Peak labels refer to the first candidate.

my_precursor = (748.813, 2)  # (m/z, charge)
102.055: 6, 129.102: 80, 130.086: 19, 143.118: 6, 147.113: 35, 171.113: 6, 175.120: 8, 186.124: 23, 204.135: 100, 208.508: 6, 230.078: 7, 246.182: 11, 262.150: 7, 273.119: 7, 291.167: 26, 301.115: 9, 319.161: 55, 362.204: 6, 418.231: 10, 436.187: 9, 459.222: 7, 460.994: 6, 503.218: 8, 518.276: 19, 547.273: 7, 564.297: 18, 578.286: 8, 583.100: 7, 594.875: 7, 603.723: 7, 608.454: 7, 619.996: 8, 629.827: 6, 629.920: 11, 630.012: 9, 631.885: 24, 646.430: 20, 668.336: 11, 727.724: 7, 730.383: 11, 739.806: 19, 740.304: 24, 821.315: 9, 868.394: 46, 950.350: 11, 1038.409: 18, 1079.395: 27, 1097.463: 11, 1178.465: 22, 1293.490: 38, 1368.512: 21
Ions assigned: y1 +K at 147.113, y2 +G at 204.135, y3 +D at 319.161, y4 +V at 418.231, y5 +E at 547.273, y9 at 1038.409, y13 at 1368.512, b2 +KG at 186.124, b5 +TGD at 459.222, b8 +C(cam)SD at 821.315, b9 +E at 950.350, b10 +E at 1079.395, b11 +V at 1178.465, b12 +D at 1293.490, y1-H2O at 129.102, y1-NH3 at 130.086, p-H2O++ at 739.806, p-NH3++ at 740.304, imm(E) at 102.055
Assignment: KGTGDC(cam)SDEEVDGK
Posterior probability: 99%
Elemental formula: C57H93N17O28S
Explained intensity: 59%
Bond coverage: 9 of 13
Protein match: Myosin-9 (Myh9, Q8VDD5)
Protein positions: 1937-1950
Stretches of unproven order: T3-D5, C6-D8

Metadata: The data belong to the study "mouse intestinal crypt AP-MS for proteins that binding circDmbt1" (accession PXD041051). The sample analysed here came from Mus musculus. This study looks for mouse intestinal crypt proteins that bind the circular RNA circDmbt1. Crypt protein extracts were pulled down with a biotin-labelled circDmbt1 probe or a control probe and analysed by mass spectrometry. Experimental condition: material: intestinal crypt protein extract; treatment: circDmbt1 RNA probe pull-down; extract: biotin RNA probe pull-down eluate. The digest was prepared with trypsin. Data were collected with HCD fragmentation on Q Exactive.